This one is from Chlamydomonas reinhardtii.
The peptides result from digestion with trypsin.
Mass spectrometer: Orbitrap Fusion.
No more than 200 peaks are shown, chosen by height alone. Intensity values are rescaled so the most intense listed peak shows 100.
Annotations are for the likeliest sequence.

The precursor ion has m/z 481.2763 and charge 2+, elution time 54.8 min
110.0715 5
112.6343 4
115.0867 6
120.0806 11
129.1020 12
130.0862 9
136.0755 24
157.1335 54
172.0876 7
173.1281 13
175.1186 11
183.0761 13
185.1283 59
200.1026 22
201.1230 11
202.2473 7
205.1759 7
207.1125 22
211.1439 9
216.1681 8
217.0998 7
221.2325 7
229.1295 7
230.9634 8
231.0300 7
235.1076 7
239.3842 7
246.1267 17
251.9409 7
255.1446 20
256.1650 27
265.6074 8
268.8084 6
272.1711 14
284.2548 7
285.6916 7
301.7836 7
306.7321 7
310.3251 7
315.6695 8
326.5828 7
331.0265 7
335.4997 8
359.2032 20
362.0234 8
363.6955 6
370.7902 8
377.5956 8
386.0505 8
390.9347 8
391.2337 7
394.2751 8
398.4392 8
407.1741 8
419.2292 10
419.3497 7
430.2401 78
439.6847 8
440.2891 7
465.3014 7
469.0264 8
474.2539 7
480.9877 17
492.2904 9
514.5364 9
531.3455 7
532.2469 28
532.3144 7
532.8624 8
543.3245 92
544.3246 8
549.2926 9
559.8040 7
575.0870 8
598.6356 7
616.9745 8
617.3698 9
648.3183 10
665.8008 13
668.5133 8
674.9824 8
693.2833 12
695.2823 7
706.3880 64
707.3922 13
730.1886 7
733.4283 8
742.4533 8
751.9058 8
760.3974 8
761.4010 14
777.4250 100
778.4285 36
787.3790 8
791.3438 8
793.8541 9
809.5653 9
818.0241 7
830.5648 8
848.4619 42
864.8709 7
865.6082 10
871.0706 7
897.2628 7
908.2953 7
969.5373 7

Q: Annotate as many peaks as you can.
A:
- 175.1186: y(1) +R
- 272.1711: y(2) +P
- 359.2032: y(3) +S
- 430.2401: y(4) +A
- 543.3245: y(5) +L
- 706.3880: y(6) +Y
- 777.4250: y(7) +A
- 848.4619: y(8) +A
- 185.1283: b(2) +LA
- 256.1650: b(3) +A
- 419.2292: b(4) +Y
- 532.3144: b(5) +L
- 255.1446: y(2)-NH3
- 207.1125: y(4)-NH3++
- 760.3974: y(7)-NH3
- 157.1335: a(2)
- 391.2337: a(4)
- 235.1076: internal AY
- 136.0755: imm. Y
- 544.3246: y(5) M+1
- 707.3922: y(6) M+1
- 778.4285: y(7) M+1

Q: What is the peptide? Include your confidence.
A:
- LAAYLASPR (prob. 99%)

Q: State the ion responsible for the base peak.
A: m/z: 777.4250 | Ion: y(7) | Description: the last 7 residues (AYLASPR), charge 1+

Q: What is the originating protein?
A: Glutathione S-transferase (CHLRE_02g142200v5, A0A2K3E438), residues 218 to 226.